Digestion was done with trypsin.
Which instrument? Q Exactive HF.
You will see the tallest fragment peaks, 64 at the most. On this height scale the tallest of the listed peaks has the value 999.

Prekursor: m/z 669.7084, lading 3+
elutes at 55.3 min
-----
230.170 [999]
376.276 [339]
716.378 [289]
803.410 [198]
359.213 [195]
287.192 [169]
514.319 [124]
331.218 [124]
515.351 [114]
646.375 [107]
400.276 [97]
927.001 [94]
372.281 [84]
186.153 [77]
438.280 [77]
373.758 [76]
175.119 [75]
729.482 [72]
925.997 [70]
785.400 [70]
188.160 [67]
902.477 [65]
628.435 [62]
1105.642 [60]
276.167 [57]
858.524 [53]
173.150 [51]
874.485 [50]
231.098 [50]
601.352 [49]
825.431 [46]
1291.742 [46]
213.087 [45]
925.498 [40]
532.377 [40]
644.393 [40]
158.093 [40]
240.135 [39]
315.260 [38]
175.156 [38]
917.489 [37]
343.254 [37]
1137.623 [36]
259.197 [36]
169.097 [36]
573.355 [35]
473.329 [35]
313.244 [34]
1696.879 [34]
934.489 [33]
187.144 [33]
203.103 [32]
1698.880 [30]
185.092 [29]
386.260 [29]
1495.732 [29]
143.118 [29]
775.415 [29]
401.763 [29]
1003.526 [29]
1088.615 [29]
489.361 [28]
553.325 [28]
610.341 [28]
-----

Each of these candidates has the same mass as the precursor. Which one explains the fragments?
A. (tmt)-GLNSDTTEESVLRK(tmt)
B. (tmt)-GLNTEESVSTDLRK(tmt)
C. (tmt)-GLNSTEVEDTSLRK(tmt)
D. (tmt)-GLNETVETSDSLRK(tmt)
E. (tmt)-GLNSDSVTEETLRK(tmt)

The answer is (tmt)-GLNSDSVTEETLRK(tmt), option E. Matched b and y ions: 9 for A, 5 for B, 6 for C, 5 for D and 16 for E.

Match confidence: 0.99
Peaks accounted for: 203.10 internal TE-CO; 213.09 internal TE-H2O; 230.17 cleaved tag; 231.10 internal TE; 259.20 a1; 287.19 b1; 372.28 a2; 373.76 y4^2; 376.28 y1; 400.28 b2; 438.28 y5^2; 514.32 b3; 515.35 y2-NH3; 532.38 y2; 553.33 y7^2; 573.36 a4; 601.35 b4; 628.44 y3-NH3; 646.38 y9^2; 716.38 b5; 729.48 y4-NH3; 775.42 a6; 785.40 b6-H2O; 803.41 b6; 858.52 y5-NH3; 874.49 a7; 902.48 b7; 1003.53 b8; 1088.62 y7-NH3; 1105.64 y7; 1291.74 y9